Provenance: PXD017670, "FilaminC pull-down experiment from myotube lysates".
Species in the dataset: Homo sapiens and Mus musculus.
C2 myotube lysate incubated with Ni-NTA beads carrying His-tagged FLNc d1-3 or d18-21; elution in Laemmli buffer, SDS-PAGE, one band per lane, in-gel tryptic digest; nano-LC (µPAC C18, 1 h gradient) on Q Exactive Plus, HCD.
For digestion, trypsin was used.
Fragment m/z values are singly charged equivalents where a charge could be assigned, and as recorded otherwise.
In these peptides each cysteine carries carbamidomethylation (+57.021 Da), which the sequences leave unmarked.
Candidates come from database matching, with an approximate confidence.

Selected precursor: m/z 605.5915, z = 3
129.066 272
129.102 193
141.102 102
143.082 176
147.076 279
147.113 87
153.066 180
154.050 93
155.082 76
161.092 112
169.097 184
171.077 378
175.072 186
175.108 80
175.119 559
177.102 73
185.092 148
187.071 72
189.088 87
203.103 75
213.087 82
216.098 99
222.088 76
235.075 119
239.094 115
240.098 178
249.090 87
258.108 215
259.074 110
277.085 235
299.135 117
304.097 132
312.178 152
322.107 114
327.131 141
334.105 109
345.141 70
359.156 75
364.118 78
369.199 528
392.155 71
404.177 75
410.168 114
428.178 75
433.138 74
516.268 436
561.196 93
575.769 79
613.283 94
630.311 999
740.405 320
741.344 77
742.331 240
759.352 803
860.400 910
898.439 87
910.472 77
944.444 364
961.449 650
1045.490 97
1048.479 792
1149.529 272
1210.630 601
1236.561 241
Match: SSM[Oxidation]EGASTSTTENFGHR
Estimated confidence: 99%
PTMs: oxidation on M3
Elemental formula: C71H111N23O31S
Theoretical neutral mass: 1813.7537 Da
Error: -0.6 ppm
Bonds covered: 13 of 16
Organism: Mus musculus
Peak annotations:
630.311 y5
860.400 y7
759.352 y6
1048.479 y9
961.449 y8
175.119 y1
369.199 y3
516.268 y4
171.077 ST-H2O internal
147.076 a2
1149.529 y10
129.066 GA internal
1236.561 y11
742.331 y6-NH3
277.085 M[Oxidation]E internal
258.108 b3-CH4SO
175.072 b2
312.178 y2
185.092 TT-H2O internal
327.131 TEN-H2O internal
304.097 b3-H2O
235.075 SM[Oxidation] internal
322.107 b3
161.092 ST-CO internal
259.074 M[Oxidation]E-H2O internal
334.105 M[Oxidation]EG internal
216.098 GAS internal
613.283 y5-NH3
561.196 b6-H2O
249.090 M[Oxidation]E-CO internal
189.088 ST internal
175.108 TT-CO internal
364.118 SM[Oxidation]E internal
741.344 y6-H2O
203.103 TT internal
433.138 b4-H2O
187.071 EG internal
345.141 TEN internal